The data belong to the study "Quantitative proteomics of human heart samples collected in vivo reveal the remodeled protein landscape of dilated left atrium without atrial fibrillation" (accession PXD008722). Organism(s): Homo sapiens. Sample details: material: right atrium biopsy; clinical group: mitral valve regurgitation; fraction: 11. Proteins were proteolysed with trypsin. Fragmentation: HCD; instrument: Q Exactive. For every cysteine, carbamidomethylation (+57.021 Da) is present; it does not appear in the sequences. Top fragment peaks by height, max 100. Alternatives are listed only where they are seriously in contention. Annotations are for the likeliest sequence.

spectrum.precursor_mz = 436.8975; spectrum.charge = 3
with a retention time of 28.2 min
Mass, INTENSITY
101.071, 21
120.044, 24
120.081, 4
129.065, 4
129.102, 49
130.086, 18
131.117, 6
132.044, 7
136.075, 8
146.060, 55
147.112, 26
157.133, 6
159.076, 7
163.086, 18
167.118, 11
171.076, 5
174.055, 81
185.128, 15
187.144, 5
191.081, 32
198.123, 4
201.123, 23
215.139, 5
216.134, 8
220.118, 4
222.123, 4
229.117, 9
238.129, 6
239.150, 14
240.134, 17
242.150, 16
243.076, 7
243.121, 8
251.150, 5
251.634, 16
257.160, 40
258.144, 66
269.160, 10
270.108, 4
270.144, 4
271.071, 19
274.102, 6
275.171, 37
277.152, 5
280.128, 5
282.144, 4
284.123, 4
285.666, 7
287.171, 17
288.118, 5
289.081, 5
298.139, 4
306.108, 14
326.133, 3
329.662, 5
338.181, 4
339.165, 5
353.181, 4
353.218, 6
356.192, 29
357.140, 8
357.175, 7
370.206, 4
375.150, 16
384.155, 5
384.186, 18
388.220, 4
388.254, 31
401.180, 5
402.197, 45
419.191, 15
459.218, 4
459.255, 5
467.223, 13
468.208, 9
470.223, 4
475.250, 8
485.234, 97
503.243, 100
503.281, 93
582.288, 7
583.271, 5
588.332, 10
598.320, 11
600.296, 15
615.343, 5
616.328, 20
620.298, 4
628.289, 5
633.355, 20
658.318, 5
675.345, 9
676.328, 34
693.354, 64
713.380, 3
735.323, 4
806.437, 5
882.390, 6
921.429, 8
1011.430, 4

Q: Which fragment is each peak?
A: y1 = 147.112 | y2 = 275.171 | y3 = 388.254 | y4 = 503.281 | y5 = 693.354 | y6 = 806.437 | b2 = 216.134 | b3 = 287.171 | b4 = 402.197 | b5 = 503.243 | b6 = 616.328 | b8 = 921.429 | y1-H2O = 129.102 | y1-NH3 = 130.086 | y2-H2O = 257.160 | y2-NH3 = 258.144 | y5-H2O = 675.345 | y5-NH3 = 676.328 | b2-H2O = 198.123 | b3-H2O = 269.160 | b3-NH3 = 270.144 | b4-H2O = 384.186 | b5-H2O = 485.234 | b5-H2O²⁺ = 243.121 | b6-H2O = 598.320 | a5 = 475.250 | a6 = 588.332 | SA internal = 159.076 | TL-CO internal = 187.144 | DI-CO internal = 201.123 | TL internal = 215.139 | DI internal = 229.117 | IQ internal = 242.150 | ADT-H2O internal = 270.108 | SAD internal = 274.102 | ADT internal = 288.118 | W[+3.9949]D internal = 306.108 | DIQ internal = 357.175 | SADT internal = 375.150 | LW[+3.9949]D internal = 419.191 | immonium Q = 101.071

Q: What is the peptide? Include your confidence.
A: KSADTLW[+3.9949]DIQK (90%)

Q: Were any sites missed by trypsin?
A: The number of missed sites is 1: after K1.